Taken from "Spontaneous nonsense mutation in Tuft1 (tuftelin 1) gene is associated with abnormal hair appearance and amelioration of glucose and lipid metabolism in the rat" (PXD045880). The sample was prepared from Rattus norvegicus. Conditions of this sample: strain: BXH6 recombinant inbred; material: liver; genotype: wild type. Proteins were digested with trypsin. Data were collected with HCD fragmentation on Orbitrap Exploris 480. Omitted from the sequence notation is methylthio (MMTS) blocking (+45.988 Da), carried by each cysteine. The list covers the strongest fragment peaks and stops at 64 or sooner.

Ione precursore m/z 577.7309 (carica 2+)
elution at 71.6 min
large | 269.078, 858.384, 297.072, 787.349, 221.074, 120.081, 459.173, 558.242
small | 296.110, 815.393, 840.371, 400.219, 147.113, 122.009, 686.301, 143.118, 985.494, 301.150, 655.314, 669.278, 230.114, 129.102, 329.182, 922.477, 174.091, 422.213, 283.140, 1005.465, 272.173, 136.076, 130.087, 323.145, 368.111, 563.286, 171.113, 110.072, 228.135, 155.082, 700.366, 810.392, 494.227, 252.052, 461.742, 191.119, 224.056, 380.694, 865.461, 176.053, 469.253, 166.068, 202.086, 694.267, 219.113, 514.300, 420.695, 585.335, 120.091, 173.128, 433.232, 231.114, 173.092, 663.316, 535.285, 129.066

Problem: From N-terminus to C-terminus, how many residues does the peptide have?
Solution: Residues: 9.

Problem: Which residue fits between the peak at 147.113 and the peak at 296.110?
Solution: The residue mass of cysteine (C) with methylthio (MMTS) blocking is 148.997, which matches the gap of 148.997.

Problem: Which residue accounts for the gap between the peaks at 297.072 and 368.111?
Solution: The peaks are 71.039 apart, matching alanine (A) with residue mass 71.037.

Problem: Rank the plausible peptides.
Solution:
- CFATQVYCK | confident

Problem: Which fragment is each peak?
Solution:
mz,ion
120.08,imm. F
122.01,a1
129.10,y1-H2O
130.09,y1-NH3
136.08,imm. Y
147.11,y1
155.08,int AT-H2O
173.09,int AT
191.12,int FA-CO
219.11,int FA
228.14,int QV
230.11,int TQ
269.08,a2
283.14,int ATQ-H2O
296.11,y2
297.07,b2
301.15,int ATQ
329.18,int TQV
368.11,b3
400.22,int ATQV
420.70,y7-H2O 2+
459.17,y3
494.23,y8-H2O 2+
558.24,y4
669.28,y5-NH3
686.30,y5
787.35,y6
840.37,y7-H2O
858.38,y7

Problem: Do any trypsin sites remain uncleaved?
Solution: No.

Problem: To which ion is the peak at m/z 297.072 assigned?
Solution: The peak at m/z 297.072 comes from b2, that is, the first 2 residues (CF), charge 1+.

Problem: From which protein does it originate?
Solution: Uricase (Uox, P09118), residues 188 to 196.

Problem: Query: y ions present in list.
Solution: y1, y2, y3, y4, y5, y6 and y7.